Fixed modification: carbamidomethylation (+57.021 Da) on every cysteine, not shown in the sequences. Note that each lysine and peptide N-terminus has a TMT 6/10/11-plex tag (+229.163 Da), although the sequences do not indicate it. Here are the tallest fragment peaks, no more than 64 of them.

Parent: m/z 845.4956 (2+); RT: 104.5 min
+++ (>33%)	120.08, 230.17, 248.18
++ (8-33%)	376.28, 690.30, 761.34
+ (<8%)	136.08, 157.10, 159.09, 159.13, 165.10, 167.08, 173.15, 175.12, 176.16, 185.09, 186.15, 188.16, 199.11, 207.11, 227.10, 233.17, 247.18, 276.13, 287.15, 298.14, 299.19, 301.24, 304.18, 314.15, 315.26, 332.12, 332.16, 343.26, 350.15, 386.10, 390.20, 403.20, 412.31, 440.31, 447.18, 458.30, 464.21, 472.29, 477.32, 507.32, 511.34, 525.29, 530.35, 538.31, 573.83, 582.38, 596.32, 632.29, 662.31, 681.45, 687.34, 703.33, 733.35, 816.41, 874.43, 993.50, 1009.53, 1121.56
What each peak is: y_1 = 376.28 | y_2 = 477.32 | y_6 = 1009.53 | b_2 = 440.31 | b_3 = 511.34 | b_4 = 582.38 | b_5 = 681.45 | a_2 = 412.31 | Imm-W = 159.09 | tag ion = 230.17
Suggested sequence: PIAAVMNTWTK
Confidence: 75%

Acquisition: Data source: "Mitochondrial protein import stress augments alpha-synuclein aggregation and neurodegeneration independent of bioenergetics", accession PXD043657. The material is from Mus musculus. Conditions of this sample: material: spinal cord, Triton X-100 insoluble fraction; extract: 0.5% Triton X-100 insoluble fraction. Proteolysis was carried out with trypsin. Mass spectrometer used: Orbitrap Fusion Lumos.